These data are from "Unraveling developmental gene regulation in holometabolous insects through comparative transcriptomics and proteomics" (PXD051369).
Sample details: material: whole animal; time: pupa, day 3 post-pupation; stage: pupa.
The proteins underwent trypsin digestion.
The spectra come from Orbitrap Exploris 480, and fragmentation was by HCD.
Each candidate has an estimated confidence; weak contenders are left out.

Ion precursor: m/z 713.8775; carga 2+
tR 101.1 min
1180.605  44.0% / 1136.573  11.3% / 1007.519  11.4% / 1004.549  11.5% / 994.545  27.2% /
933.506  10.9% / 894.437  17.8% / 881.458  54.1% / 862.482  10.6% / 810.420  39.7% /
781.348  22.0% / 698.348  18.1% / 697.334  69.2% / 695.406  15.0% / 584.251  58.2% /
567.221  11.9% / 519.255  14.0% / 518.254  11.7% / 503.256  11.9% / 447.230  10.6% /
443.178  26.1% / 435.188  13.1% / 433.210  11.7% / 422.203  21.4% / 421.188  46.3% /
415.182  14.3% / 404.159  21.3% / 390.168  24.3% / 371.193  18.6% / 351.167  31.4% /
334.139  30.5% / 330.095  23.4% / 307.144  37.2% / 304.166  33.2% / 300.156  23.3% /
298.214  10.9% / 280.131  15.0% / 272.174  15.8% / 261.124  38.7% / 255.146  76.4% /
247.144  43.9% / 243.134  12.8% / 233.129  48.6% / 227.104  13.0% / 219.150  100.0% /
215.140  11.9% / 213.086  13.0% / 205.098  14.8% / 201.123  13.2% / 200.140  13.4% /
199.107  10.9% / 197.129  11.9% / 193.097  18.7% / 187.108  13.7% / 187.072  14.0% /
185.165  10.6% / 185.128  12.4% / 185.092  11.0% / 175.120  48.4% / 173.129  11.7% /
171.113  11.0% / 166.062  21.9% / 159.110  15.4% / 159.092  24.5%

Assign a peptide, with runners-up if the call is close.
VFGELAILYNC[Carbamidomethyl]K [almost certain]

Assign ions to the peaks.
a_2+: 219.150
b_2+: 247.144
int(LAI): 298.214
int(GEL): 300.156
b_3+: 304.166
y_2+: 307.144
int(FGE): 334.139
int(GELA): 371.193
y_3-NH3+: 404.159
y_3+: 421.188
b_4+: 433.210
y_4-NH3+: 567.221
y_4+: 584.251
y_5+: 697.334
y_6+: 810.420
y_7+: 881.458
y_8+: 994.545
y_10+: 1180.605

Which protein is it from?
cGMP-dependent protein kinase (Q8ST45), residues 239 to 250 (shared; other genes: 1).

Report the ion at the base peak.
Peak m/z 219.150 -> a_2+: the first 2 residues (VF), charge 1+, minus CO.

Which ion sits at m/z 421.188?
The peak at m/z 421.188 comes from y_3+, that is, the last 3 residues (NCK), charge 1+.

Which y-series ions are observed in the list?
y2, y3, y4, y5, y6, y7, y8 and y10.